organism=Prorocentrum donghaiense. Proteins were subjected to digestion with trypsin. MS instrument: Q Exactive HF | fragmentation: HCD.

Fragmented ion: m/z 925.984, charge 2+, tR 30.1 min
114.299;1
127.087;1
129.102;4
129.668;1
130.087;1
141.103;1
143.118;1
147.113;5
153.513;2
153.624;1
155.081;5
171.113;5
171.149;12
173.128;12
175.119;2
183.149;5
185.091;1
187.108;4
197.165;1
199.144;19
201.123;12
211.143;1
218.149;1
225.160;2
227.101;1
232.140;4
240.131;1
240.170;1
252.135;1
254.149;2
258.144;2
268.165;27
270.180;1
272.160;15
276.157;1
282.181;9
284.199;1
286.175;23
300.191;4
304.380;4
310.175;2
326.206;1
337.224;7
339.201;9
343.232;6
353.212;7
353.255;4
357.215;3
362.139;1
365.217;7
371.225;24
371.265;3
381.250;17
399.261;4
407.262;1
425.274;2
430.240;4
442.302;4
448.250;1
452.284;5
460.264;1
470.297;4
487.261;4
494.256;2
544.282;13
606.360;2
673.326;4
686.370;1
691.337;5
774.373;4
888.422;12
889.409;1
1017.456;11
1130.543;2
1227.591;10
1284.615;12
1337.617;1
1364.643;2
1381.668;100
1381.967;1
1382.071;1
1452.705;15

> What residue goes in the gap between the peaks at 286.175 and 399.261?
They sit 113.086 apart, and that matches leucine or isoleucine (L/I) (residue mass 113.084).

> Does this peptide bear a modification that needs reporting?
None to report.

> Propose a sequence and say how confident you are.
VVSIAPGPIENTEGGPTGR
Match confidence: confident

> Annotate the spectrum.
127.09 [internal PG-CO], 155.08 [internal PG], 171.15 [a(2)], 173.13 [internal SI-CO], 175.12 [y(1)], 183.15 [internal PI-CO], 187.11 [internal VS], 199.14 [b(2)], 201.12 [internal SI], 211.14 [internal PI], 232.14 [y(2)], 252.14 [internal PGP], 254.15 [internal SIA-H2O], 268.17 [b(3)-H2O], 272.16 [internal SIA], 282.18 [internal IAP], 286.18 [b(3)], 300.19 [internal VSI], 339.20 [internal IAPG], 365.22 [internal PGPI], 371.27 [a(4)], 381.25 [b(4)-H2O], 399.26 [b(4)], 430.24 [y(4)], 442.30 [a(5)], 452.28 [b(5)-H2O], 470.30 [b(5)], 487.26 [y(5)], 544.28 [y(6)], 606.36 [b(7)-H2O], 673.33 [y(7)], 691.34 [y(14)++], 774.37 [y(8)], 888.42 [y(9)], 1017.46 [y(10)], 1130.54 [y(11)], 1227.59 [y(12)], 1284.62 [y(13)], 1364.64 [y(14)-NH3], 1381.67 [y(14)], 1452.71 [y(15)]

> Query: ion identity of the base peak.
m/z 1381.668 is labelled y(14), which refers to the last 14 residues (PGPIENTEGGPTGR), charge 1+.

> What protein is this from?
2,4-dienoyl-CoA reductase [(3E)-enoyl-CoA-producing] (PCOR1329_LOCUS2219, A0ABN9PIA0, Prorocentrum cordatum), residues 201 to 219.

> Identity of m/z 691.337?
m/z 691.337 is due to y(14)++, that is, the last 14 residues (PGPIENTEGGPTGR), charge 2+.